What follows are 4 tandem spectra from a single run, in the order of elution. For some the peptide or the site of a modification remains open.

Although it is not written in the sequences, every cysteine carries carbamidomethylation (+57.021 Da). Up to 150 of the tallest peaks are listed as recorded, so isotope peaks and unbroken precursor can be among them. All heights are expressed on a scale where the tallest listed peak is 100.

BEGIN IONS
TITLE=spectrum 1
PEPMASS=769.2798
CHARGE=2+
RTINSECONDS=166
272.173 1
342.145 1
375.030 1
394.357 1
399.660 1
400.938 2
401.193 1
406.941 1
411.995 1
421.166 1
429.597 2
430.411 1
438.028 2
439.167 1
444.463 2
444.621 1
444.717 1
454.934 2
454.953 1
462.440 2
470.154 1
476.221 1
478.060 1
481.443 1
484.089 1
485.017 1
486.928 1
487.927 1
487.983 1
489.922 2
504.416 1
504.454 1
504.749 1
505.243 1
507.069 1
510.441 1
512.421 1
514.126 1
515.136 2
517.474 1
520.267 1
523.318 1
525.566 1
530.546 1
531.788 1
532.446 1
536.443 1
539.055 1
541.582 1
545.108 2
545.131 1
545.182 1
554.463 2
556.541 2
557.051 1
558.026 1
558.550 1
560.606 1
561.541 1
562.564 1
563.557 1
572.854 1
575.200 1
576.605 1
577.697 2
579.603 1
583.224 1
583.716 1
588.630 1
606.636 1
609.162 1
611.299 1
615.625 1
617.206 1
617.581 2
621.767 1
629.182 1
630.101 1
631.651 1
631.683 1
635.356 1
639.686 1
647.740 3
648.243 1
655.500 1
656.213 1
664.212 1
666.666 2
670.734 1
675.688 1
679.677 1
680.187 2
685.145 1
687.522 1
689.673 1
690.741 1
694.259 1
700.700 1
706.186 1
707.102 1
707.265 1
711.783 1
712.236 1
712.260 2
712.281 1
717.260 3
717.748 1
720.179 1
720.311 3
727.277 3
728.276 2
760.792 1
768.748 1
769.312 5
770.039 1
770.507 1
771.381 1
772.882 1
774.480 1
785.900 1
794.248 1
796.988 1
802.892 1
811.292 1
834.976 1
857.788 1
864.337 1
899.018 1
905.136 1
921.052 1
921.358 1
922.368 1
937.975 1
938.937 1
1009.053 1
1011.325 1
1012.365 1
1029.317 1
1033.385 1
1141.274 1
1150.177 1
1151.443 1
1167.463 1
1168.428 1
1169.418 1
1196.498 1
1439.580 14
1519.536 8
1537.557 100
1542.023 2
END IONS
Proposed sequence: NEEDEGHSNSS[Phospho]PR (weak, 55%); alternatively NEEDEGHS[Phospho]NSSPR (very weak, 20%); alternatively NEEDEGHSNS[Phospho]SPR (very weak, 15%)
Protein's organism: Homo sapiens | Measured neutral mass: 1536.545 Da
Marked peaks, taking the likeliest candidate: 272.17 [y2], 439.17 [y3], 727.28 [y6], 864.34 [y7], 921.36 [y8], 583.22 [y10 2+], 647.74 [y11 2+], 712.26 [y12 2+], 617.21 [b5], 811.29 [b7], 1012.37 [b9], 421.17 [y3-H2O], 1033.39 [y9-NH3], 1196.50 [y11-H3PO4], 470.15 [b4-H2O], 656.21 [b6-H2O], 794.25 [b7-NH3], 1168.43 [b11-H3PO4], 1537.56 [p], 648.24 [y11 2+ isotope], 728.28 [y6 isotope], 922.37 [y8 isotope]

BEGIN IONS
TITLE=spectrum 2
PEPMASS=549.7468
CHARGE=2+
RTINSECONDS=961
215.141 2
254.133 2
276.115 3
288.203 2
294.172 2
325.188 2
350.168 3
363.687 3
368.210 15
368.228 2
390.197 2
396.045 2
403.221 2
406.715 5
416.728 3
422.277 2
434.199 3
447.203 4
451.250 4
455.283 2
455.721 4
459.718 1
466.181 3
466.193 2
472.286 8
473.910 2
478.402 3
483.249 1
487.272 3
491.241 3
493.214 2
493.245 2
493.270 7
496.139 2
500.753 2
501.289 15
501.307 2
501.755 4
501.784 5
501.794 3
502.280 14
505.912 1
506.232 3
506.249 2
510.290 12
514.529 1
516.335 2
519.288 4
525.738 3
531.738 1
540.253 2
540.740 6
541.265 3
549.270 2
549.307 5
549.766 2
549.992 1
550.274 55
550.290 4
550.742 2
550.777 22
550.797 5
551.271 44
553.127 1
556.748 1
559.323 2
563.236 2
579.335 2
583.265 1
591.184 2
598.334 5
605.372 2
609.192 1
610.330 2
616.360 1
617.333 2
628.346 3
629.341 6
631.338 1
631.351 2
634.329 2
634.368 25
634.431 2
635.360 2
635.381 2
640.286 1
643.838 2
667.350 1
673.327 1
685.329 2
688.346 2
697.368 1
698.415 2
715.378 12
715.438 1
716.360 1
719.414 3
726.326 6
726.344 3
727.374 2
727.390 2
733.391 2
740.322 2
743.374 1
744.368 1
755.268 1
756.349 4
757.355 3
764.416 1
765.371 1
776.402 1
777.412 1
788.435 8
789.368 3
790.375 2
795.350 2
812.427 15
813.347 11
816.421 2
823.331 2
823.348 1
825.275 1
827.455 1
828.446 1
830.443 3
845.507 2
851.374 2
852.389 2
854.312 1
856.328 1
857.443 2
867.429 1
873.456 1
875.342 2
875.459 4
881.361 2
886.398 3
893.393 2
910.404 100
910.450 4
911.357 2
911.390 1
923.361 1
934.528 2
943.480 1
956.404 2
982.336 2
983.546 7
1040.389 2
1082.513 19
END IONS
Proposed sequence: STPSS[Phospho]SPSLR (moderate, 70%); alternatively STPSSS[Phospho]PSLR (very weak, 20%); alternatively STPS[Phospho]SSPSLR (very weak, 5%)
Protein's organism: Homo sapiens | Measured neutral mass: 1097.479 Da
Marked peaks, taking the likeliest candidate: 288.20 [y2], 472.29 [y4], 559.32 [y5], 726.33 [y6], 813.35 [y7], 910.40 [y8], 506.23 [y9 2+], 628.35 [y6-H3PO4], 715.38 [y7-H3PO4], 795.35 [y7-H2O], 812.43 [y8-H3PO4], 893.39 [y8-NH3], 406.72 [y8-H3PO4 2+], 609.19 [b6-H2O], 500.75 [p-H3PO4 2+], 540.74 [p-H2O 2+]

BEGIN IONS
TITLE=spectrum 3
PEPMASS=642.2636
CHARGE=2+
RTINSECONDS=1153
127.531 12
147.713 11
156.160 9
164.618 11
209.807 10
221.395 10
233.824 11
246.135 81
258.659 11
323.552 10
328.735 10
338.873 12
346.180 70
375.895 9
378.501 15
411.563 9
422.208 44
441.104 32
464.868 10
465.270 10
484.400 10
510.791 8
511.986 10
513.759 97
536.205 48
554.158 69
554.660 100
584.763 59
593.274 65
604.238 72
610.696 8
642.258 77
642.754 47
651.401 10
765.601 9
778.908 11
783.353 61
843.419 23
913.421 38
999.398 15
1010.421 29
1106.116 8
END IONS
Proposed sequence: ASDS[Phospho]HKCDKR (weak, 55%); alternatively AS[Phospho]DSHKCDKR (very weak, 5%); alternatively something unlisted (weak, 40%)
Measured neutral mass: 1282.513 Da
Marked peaks, taking the likeliest candidate: 843.42 [y6], 422.21 [y6 2+], 1010.42 [y7], 441.10 [b4], 593.27 [p-H3PO4 2+]

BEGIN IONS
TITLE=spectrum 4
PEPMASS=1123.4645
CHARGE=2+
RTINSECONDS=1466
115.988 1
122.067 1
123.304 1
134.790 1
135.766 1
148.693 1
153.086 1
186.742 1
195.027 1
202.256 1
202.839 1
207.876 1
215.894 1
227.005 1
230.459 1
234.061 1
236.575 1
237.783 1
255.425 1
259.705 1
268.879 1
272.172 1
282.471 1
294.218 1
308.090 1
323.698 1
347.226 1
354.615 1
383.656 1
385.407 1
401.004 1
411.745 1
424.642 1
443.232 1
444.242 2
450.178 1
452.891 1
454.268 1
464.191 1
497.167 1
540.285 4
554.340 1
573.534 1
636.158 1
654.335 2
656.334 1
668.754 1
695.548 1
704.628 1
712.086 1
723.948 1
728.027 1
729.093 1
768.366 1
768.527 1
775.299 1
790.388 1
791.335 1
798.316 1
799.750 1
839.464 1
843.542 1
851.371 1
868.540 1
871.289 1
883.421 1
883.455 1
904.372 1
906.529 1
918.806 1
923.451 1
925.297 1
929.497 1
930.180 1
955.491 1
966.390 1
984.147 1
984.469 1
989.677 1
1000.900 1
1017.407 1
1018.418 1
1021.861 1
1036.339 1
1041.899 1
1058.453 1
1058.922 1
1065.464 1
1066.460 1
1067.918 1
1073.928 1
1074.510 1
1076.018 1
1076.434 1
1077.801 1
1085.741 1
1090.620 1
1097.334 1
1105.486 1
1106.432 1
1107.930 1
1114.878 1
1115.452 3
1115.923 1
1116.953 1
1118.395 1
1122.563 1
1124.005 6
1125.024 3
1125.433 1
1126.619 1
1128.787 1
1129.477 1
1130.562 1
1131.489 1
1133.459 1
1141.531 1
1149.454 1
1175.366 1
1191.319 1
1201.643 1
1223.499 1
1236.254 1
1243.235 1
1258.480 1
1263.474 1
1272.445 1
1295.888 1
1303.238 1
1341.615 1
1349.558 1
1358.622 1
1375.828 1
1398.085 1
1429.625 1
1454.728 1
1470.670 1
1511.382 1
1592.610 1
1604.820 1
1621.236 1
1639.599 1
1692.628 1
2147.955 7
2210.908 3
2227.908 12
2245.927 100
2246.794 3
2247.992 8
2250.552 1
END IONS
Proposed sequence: LNSQDSY[Phospho]NNFTNNNPGNPR (weak, 50%); alternatively LNSQDS[Phospho]YNNFTNNNPGNPR (very weak, 25%); alternatively LNSQDSYNNFT[Phospho]NNNPGNPR (very weak, 5%); alternatively something unlisted (very weak, 20%)
Protein's organism: Homo sapiens | Measured neutral mass: 2244.914 Da
Marked peaks, taking the likeliest candidate: 272.17 [y2], 540.29 [y5], 654.34 [y6], 1358.62 [y12], 966.39 [y16 2+], 443.23 [b4], 1263.47 [b10], 1592.61 [b13], 1000.90 [y17-H2O 2+], 871.29 [b7-NH3], 2245.93 [p]

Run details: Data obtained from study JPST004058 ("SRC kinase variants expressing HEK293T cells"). Source species: Homo sapiens. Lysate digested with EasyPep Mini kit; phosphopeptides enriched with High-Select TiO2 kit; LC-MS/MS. Digested with trypsin.